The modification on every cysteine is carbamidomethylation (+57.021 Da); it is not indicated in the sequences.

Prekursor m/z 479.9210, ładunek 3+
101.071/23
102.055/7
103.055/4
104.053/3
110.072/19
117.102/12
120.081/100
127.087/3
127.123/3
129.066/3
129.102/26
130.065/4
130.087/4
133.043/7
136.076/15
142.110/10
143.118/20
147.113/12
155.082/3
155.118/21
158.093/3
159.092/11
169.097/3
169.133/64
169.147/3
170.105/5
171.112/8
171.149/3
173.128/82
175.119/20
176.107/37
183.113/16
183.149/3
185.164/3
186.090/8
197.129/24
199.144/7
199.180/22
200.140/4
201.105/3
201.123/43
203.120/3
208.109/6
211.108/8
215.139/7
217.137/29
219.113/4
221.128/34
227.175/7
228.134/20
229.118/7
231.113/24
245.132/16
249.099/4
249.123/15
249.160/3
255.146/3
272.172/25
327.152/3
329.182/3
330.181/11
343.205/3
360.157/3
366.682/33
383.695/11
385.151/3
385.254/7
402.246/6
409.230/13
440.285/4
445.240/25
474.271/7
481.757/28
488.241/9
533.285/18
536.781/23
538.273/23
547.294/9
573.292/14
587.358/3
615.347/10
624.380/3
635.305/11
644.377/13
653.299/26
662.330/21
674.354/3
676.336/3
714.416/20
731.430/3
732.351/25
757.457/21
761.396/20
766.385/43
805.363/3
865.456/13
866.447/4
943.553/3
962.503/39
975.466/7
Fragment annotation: 175.119: y1; 272.172: y2; 409.230: y3; 538.273: y4; 653.299: y5; 327.152: y5²⁺; 766.385: y6; 383.695: y6²⁺; 865.456: y7; 962.503: y8; 481.757: y8²⁺; 249.123: b2; 158.093: y1-NH3; 255.146: y2-NH3; 536.781: y9-H2O²⁺; 231.113: b2-H2O; 330.181: b3-H2O; 221.128: a2; 329.182: internal-TVQ; 101.071: immonium Q; 102.055: immonium E; 110.072: immonium H; 120.081: immonium F
Top hit: FTVQPVLDEHPR (very high)
Molecular formula: C65H100N18O19
Error: -0.0 ppm
From protein: Dedicator of cytokinesis protein 2 (DOCK2, Q92608)
Neutral mass: 1436.741 Da

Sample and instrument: The sample was obtained from Homo sapiens. Sample conditions: material: peripheral blood mononuclear cell nuclear extract; treatment: none (nuclear proteome); extract: nuclear extract, FASP digest; method: label-free, SAX fractionation; fraction: SAX pH 11. Ions fragmented via HCD.